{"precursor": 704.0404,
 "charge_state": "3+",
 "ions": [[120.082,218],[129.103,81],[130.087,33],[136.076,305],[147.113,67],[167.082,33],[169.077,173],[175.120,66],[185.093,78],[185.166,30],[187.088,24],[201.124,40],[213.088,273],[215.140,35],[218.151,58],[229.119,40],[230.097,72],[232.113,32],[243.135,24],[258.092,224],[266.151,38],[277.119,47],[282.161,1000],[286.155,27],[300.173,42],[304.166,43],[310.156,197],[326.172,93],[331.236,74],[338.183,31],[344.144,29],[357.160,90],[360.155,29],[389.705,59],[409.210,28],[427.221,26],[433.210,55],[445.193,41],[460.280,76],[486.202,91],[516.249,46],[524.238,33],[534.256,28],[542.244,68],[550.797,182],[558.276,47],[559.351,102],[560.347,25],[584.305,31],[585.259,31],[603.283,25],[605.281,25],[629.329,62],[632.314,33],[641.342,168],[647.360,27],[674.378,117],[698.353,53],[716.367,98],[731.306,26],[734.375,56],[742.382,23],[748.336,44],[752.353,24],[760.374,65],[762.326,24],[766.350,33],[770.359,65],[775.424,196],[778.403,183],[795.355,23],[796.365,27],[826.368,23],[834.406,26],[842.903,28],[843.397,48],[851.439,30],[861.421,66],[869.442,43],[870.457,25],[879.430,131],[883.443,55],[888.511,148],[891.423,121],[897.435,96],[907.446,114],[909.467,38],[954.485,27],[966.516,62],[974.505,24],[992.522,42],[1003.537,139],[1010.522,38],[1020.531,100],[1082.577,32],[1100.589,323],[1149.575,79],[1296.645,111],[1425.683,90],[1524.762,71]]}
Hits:
1) (+27.99)-KFETLSYLPDLTDVELAK: 0.75
2) K(+27.99)FETLSYLPDLTDVELAK: 0.10
The doubt is over which residue is modified.
Ion assignments, taking the likeliest candidate: {"120.08": "immonium F", "129.10": "a1", "130.09": "y1-NH3", "136.08": "immonium Y", "147.11": "y1", "201.12": "y2-NH3", "218.15": "y2", "286.16": "b2-H2O", "304.17": "b2", "326.17": "internal LPD", "331.24": "y3", "344.14": "internal DVE", "427.22": "internal PDLT", "433.21": "b3", "445.19": "internal DLTD", "460.28": "y4", "516.25": "b4-H2O", "534.26": "b4", "550.80": "y10++", "559.35": "y5", "603.28": "b10-NH3++", "629.33": "b5-H2O", "674.38": "y6", "716.37": "b6-H2O", "734.38": "b6", "775.42": "y7", "869.44": "a7", "879.43": "b7-H2O", "888.51": "y8", "897.44": "b7", "992.52": "b8-H2O", "1003.54": "y9", "1010.52": "b8", "1082.58": "y10-H2O", "1100.59": "y10"}

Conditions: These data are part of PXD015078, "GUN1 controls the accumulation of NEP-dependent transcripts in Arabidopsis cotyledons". The sample was prepared from Arabidopsis thaliana. Recorded for this sample: strain: Col-0; genotype: wild type; material: seedlings (cotyledons); treatment: none (no lincomycin); time: 6 days after sowing; extract: soluble protein fraction. Protein cleavage by trypsin. Mass spectrometer: Q Exactive.